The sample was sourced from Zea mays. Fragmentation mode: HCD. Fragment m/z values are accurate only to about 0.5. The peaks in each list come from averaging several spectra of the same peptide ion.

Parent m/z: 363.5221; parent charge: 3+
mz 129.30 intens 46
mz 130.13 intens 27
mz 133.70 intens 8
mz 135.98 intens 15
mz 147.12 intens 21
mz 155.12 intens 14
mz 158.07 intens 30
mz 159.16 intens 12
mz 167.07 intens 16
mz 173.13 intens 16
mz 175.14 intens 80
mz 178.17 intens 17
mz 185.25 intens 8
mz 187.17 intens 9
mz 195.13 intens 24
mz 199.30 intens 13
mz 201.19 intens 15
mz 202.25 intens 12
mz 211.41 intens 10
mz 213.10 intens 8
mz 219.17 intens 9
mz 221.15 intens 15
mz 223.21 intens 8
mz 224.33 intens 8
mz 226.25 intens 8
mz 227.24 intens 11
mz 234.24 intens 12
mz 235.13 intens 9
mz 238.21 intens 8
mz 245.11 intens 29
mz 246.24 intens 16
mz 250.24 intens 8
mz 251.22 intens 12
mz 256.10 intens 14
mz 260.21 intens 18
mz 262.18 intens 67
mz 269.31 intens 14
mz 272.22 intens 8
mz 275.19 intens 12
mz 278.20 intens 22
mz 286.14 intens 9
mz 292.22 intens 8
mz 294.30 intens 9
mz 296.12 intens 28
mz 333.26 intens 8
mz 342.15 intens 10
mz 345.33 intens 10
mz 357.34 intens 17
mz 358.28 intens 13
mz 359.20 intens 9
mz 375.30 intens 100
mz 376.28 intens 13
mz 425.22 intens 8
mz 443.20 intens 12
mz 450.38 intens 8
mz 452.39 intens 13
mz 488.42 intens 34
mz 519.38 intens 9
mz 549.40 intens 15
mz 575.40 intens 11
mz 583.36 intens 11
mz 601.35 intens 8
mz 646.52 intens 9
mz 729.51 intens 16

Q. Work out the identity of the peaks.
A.
* 158.07 = y1-NH3+
* 175.14 = y1+
* 262.18 = y2+
* 296.12 = b3+
* 375.30 = y3+
* 376.28 = y3+ 13C
* 425.22 = b4-H2O+
* 443.20 = b4+
* 488.42 = y4+
* 575.40 = y5+
* 601.35 = b6+

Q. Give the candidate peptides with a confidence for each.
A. TGHM(+15.99)ASLLSR [confident, 99%]

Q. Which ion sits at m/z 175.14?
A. The ion at m/z 175.14 is y1+, corresponding to the last residue (R), charge 1+.

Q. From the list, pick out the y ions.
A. y1, y2, y3, y4 and y5.